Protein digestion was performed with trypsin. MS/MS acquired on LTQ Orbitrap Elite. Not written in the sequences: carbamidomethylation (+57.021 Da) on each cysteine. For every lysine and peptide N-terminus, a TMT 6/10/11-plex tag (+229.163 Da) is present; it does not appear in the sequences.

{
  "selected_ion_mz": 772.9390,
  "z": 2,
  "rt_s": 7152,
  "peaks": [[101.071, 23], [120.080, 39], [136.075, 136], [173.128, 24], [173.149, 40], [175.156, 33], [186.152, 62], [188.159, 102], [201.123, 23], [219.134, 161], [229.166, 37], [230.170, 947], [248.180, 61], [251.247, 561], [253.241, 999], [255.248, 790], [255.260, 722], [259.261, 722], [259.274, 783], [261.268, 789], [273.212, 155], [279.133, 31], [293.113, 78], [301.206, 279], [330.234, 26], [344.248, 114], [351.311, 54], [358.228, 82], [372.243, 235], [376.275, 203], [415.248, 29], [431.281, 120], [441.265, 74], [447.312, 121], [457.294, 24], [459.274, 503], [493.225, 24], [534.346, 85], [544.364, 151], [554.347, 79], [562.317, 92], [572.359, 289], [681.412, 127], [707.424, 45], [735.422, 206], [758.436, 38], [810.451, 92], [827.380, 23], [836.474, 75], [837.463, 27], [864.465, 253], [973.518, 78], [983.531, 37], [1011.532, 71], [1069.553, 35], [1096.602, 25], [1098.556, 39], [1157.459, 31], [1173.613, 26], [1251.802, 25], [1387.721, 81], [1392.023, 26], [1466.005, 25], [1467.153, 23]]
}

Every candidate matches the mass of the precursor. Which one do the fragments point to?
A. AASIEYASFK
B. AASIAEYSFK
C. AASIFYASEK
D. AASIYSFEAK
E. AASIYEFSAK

Option: E; peptide: AASIYEFSAK. Matching the b and y ions to the spectrum gives 9 for A, 7 for B, 7 for C, 11 for D and 14 for E.

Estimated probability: 0.99
What each peak is:
120.080	Imm-F
136.075	Imm-Y
230.170	whole tag
273.212	a1
301.206	b1
344.248	a2
372.243	b2
376.275	y1
431.281	a3
441.265	b3-H2O
447.312	y2
459.274	b3
493.225	SIYE internal
534.346	y3
544.364	a4
554.347	b4-H2O
572.359	b4
681.412	y4
707.424	a5
735.422	b5
810.451	y5
836.474	a6
864.465	b6
973.518	y6
983.531	a7
1011.532	b7
1098.556	b8